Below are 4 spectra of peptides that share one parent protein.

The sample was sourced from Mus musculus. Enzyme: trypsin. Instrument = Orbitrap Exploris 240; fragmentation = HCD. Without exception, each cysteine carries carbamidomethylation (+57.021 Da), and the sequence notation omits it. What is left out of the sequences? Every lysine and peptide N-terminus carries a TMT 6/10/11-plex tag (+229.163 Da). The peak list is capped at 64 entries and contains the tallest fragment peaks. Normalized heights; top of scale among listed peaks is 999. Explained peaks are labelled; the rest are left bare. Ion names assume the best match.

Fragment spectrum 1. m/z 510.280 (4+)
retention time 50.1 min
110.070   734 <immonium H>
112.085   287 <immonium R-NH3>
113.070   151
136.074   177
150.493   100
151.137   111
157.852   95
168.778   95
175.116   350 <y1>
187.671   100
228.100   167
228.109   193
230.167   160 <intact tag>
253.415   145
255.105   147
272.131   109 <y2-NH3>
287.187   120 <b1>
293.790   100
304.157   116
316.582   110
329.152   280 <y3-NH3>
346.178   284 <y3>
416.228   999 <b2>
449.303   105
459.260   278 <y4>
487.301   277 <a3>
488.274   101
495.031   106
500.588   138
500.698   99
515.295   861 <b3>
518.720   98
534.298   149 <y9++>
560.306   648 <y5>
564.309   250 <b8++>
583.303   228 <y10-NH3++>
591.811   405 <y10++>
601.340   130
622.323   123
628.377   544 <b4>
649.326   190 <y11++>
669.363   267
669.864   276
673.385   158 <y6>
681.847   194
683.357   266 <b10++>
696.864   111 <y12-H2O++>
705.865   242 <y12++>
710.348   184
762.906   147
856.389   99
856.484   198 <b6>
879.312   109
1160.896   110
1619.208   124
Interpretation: GEVLLDDRTHLTIGNR [confident, 99%]

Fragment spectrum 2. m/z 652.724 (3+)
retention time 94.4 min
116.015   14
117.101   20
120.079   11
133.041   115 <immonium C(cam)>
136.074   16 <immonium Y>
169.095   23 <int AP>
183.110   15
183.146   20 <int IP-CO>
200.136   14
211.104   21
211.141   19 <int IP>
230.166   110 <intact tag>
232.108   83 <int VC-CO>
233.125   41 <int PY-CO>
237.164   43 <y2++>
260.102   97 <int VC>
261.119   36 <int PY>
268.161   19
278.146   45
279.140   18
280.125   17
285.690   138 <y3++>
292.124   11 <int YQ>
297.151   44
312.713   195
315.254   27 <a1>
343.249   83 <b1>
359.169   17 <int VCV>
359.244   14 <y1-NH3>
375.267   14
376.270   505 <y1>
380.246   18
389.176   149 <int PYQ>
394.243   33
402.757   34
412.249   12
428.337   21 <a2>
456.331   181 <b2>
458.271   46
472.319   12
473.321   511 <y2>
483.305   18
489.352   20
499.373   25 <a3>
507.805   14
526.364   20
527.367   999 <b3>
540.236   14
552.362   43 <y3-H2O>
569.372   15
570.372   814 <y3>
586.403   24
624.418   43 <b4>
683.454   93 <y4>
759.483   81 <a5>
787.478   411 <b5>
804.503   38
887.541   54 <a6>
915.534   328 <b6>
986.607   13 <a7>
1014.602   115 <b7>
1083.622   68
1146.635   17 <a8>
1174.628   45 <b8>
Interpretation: LLAPYQVCVIPPK [confident, 99%]

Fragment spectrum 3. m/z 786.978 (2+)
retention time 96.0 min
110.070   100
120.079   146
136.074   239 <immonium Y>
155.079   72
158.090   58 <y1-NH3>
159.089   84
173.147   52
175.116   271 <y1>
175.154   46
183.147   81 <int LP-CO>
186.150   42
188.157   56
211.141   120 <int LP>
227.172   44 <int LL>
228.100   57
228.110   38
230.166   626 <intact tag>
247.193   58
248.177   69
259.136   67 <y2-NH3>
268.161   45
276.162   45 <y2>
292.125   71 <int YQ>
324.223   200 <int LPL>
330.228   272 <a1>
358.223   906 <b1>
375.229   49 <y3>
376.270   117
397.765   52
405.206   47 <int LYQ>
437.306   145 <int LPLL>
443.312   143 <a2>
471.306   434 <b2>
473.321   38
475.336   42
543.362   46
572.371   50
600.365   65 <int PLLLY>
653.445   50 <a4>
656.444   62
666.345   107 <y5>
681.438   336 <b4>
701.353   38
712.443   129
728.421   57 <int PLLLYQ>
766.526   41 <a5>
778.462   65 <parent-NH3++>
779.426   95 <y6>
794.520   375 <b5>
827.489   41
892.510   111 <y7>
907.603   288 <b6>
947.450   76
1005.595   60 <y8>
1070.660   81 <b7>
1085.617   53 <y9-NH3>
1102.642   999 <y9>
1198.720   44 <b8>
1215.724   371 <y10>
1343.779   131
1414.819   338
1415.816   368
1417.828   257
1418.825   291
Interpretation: QLPLLLYQVTR [confident, 99%]

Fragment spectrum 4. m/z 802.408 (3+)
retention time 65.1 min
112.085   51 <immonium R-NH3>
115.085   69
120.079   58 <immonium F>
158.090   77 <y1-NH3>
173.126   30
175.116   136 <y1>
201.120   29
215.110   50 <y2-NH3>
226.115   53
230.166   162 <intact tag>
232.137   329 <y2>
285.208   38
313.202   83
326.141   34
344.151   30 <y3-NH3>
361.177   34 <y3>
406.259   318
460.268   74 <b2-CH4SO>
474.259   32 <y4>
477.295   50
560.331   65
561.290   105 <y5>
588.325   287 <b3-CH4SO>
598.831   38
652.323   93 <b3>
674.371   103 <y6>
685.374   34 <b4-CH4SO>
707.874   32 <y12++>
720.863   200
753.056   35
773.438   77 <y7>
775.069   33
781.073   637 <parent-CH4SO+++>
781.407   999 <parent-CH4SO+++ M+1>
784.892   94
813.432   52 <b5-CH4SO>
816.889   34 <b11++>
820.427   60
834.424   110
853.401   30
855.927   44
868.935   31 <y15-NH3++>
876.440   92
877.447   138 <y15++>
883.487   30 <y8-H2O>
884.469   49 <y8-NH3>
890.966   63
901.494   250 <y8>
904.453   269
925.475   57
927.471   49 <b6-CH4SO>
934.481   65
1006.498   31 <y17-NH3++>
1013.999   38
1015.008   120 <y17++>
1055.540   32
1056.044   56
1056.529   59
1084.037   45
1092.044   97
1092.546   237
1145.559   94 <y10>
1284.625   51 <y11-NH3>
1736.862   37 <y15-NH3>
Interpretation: M(+15.99)FQPQNLREDQVLSLEGR [confident, 99%]

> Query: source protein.
Probable proline--tRNA ligase, mitochondrial (Pars2, Q8CFI5).

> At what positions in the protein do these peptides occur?
MFQPQNLREDQVLSLEGR (45-62), QLPLLLYQVTR (176-186), LLAPYQVCVIPPK (366-378), GEVLLDDRTHLTIGNR (406-421).

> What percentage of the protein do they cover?
58 of its 475 residues (12%).